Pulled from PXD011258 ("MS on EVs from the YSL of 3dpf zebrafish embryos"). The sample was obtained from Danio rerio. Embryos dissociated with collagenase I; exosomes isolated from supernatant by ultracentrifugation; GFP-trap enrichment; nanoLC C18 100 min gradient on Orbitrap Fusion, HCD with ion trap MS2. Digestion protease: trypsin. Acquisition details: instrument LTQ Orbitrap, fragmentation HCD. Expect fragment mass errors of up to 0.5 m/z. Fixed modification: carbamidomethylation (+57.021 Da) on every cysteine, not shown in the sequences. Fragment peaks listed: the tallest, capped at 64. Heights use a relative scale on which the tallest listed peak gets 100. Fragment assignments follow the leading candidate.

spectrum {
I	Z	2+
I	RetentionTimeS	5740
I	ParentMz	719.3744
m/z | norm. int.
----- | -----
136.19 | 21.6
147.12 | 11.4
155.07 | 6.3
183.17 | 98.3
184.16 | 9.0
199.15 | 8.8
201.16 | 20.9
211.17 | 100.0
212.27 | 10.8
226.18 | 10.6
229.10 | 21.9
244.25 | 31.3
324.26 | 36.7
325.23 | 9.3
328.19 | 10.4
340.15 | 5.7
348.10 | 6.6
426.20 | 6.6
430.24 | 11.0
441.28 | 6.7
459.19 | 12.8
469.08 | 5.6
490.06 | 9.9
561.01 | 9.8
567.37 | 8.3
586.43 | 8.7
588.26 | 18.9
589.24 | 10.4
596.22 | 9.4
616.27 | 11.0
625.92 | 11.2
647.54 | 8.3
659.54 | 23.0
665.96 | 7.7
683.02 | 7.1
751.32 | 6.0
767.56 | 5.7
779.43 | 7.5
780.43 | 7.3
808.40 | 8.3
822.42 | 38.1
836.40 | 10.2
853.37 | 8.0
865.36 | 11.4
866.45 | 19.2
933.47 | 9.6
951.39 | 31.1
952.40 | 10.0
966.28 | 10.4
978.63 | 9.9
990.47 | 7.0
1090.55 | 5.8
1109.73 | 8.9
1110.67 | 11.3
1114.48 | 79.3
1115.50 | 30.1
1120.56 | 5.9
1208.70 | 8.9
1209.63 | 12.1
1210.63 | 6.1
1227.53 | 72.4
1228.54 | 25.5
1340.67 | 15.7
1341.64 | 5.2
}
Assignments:
y1 +K	147.12
y2 +P	244.25
y3 +W	430.24
y5 +GT	588.26
y7 +YA	822.42
y8 +E	951.39
y9 +Y	1114.48
y10 +L	1227.53
y11 +L	1340.67
b2 +PL	211.17
b3 +L	324.26
b5 +YE	616.27
b6 +Y	779.43
y2-H2O	226.18
y8-H2O	933.47
y10-H2O	1209.63
b9-H2O	990.47
a2	183.17
a4	459.19
a6	751.32
immonium Y	136.19
y8 isotope	952.40
y9 isotope	1115.50
y10 isotope	1228.54
y11 isotope	1341.64
Assignment: PLLYEYAGTWPK
Estimated confidence: firm
Calculated mass: 1436.7340 Da
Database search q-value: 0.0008
Precursor neutral mass: 1436.734 Da
Peptide ends: one end was not made by the enzyme